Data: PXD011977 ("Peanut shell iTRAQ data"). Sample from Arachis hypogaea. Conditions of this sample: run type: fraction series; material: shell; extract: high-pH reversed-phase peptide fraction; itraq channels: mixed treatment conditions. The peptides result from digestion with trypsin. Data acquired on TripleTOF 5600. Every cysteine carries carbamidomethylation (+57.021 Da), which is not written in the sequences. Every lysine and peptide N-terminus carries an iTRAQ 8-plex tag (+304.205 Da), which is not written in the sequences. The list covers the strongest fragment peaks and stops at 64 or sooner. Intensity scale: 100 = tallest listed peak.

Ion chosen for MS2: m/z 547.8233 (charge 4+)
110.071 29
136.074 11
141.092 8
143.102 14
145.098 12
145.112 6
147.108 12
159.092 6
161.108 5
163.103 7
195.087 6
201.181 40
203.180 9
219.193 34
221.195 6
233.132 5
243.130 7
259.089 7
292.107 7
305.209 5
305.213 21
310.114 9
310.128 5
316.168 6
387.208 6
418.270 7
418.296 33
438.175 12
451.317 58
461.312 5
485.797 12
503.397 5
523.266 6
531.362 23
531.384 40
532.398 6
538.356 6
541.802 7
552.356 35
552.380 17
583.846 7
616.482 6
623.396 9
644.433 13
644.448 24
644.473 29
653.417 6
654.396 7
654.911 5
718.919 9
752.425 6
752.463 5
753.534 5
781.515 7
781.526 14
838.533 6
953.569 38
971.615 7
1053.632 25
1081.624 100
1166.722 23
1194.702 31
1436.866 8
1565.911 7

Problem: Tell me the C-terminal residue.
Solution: Lysine, K.

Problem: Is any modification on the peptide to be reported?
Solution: No modification to report.

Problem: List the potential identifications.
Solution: LLIHGDQILEEATK 99%

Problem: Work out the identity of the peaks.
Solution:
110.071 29 Imm-H
136.074 11 ?
141.092 8 ?
143.102 14 ?
145.098 12 ?
145.112 6 ?
147.108 12 ?
159.092 6 ?
161.108 5 ?
163.103 7 ?
195.087 6 int HG
201.181 40 ?
203.180 9 ?
219.193 34 ?
221.195 6 ?
233.132 5 ?
243.130 7 ?
259.089 7 ?
292.107 7 ?
305.209 5 ?
305.213 21 intact tag
310.114 9 int HGD
310.128 5 ?
316.168 6 ?
387.208 6 ?
418.270 7 ?
418.296 33 b1
438.175 12 int HGDQ
451.317 58 y1
461.312 5 ?
485.797 12 ?
503.397 5 ?
523.266 6 ?
531.362 23 ?
531.384 40 b2
532.398 6 ?
538.356 6 ?
541.802 7 ?
552.356 35 y2
552.380 17 ?
583.846 7 ?
616.482 6 a3
623.396 9 y3
644.433 13 ?
644.448 24 ?
644.473 29 b3
653.417 6 ?
654.396 7 b9^2+
654.911 5 ?
718.919 9 b10^2+
752.425 6 ?
752.463 5 ?
753.534 5 ?
781.515 7 ?
781.526 14 b4
838.533 6 b5
953.569 38 b6
971.615 7 ?
1053.632 25 a7
1081.624 100 b7
1166.722 23 a8
1194.702 31 b8
1436.866 8 b10
1565.911 7 b11

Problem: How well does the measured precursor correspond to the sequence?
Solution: The deviation from the calculated m/z of 547.8254 is -3.8 ppm.

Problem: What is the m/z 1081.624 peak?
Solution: Identity of m/z 1081.624: b7 - the first 7 residues (LLIHGDQ), charge 1+.

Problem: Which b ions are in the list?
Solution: b1, b2, b3, b4, b5, b6, b7, b8, b9, b10 and b11.